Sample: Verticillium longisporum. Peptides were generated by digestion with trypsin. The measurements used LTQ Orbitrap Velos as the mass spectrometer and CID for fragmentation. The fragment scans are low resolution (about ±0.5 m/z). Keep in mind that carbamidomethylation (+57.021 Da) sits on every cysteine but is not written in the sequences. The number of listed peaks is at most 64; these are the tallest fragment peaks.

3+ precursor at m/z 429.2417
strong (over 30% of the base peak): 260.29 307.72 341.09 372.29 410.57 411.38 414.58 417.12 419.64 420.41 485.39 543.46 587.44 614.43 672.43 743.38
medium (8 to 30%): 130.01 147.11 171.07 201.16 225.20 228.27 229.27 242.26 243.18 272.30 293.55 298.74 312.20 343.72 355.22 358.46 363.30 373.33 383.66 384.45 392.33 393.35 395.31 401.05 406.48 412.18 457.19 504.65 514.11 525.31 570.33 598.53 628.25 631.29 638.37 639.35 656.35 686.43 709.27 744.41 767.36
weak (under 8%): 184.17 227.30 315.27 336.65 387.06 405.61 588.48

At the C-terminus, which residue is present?
Lysine (K).

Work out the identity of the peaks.
147.11 y1; 242.26 y2-H2O; 243.18 b5++ or y2-NH3; 260.29 y2; 307.72 b6++; 336.65 y6++; 372.29 b7++; 410.57 y11+++; 485.39 b5; 514.11 b10++; 543.46 y5; 570.33 b11++; 614.43 b6; 672.43 y6; 743.38 b7; 744.41 b7 iso1

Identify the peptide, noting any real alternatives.
GRAEAEELGILK, probability 99%

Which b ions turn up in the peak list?
b5, b6, b7, b10 and b11.

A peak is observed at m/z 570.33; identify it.
Ion: b11++. m/z: 570.33. Corresponds to the first 11 residues (GRAEAEELGIL), charge 2+.